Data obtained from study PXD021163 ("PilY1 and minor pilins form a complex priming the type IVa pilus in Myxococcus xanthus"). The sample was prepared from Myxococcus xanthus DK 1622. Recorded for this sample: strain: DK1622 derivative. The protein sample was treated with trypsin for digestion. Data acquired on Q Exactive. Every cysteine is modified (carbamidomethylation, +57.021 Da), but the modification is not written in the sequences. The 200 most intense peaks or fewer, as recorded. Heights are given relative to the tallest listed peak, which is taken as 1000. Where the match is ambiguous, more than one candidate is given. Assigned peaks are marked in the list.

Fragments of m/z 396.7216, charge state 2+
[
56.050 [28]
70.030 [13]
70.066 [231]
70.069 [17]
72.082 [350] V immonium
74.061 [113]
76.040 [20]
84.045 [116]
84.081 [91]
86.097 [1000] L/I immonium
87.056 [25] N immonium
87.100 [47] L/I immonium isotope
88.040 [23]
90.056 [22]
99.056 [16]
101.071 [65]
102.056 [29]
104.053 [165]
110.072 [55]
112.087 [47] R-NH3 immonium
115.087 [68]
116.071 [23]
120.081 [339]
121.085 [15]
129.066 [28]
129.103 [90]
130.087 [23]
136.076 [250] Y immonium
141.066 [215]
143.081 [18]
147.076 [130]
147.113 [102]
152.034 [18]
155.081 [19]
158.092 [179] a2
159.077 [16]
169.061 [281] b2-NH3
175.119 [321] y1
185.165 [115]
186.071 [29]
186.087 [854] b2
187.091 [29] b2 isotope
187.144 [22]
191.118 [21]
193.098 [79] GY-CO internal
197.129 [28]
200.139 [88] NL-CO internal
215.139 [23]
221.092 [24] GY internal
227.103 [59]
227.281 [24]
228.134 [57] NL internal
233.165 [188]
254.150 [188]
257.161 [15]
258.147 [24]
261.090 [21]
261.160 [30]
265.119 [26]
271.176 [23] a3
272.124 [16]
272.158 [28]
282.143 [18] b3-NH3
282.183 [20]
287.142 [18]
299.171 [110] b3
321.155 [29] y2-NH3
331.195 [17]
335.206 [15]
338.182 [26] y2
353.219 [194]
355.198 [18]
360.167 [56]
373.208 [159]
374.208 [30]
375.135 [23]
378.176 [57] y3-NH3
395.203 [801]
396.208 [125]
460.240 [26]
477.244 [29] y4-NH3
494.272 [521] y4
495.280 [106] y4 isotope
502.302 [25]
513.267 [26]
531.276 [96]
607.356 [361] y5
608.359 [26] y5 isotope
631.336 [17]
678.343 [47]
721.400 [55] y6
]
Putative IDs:
  ANLVGYR, probability 99%
Mods: none
Formula: C35H57N11O10
Error: -0.4 ppm
Backbone bonds with an ion: 5 of 6
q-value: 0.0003
Taxon: Myxococcus xanthus
Precursor neutral mass: 791.429 Da
Residues the ladder does not order: V4-G5